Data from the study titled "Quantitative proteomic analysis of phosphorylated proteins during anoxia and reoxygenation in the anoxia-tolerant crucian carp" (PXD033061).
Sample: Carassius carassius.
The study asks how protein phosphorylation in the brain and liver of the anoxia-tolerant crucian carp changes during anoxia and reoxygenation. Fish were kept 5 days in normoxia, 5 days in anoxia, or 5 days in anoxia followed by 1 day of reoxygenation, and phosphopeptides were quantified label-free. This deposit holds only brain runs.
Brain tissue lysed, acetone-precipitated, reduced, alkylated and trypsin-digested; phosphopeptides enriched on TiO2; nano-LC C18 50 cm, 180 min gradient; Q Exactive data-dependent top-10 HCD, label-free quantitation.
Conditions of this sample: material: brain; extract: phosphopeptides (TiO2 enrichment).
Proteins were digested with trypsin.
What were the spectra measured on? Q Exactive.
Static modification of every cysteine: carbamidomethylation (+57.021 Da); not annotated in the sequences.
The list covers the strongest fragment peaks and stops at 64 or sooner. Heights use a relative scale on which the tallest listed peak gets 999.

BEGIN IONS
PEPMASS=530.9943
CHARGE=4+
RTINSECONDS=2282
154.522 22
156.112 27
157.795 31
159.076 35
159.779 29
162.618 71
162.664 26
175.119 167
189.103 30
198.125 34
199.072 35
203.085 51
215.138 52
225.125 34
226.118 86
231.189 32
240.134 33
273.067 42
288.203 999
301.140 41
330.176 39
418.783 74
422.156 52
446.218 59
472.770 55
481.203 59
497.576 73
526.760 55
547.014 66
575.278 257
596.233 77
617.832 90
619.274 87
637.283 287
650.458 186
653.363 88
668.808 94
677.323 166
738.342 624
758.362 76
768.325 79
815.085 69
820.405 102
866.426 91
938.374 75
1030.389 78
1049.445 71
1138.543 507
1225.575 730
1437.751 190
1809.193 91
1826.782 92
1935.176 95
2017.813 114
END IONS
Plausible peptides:
1. SKYEEMQSSANKYGDDLR (confidence 0.99)
Modified residues: none | Elemental formula: C88H137N25O34S | Calculated mass: 2119.9480 Da | Share of listed intensity explained: 60% | Bond coverage: 8 of 17 | Order not shown by the fragments: S1-E5, S9-K12, G14-D16
Fragment matches:
  288.20 y2
  1225.58 y11
  738.34 y6
  1138.54 y10
  637.28 b5
  575.28 y5
  175.12 y1
  677.32 y12(2+)
  668.81 y12-NH3(2+)
  619.27 b5-H2O
  768.33 b6
  422.16 int YEE
  159.08 int SA
  198.13 b2-H2O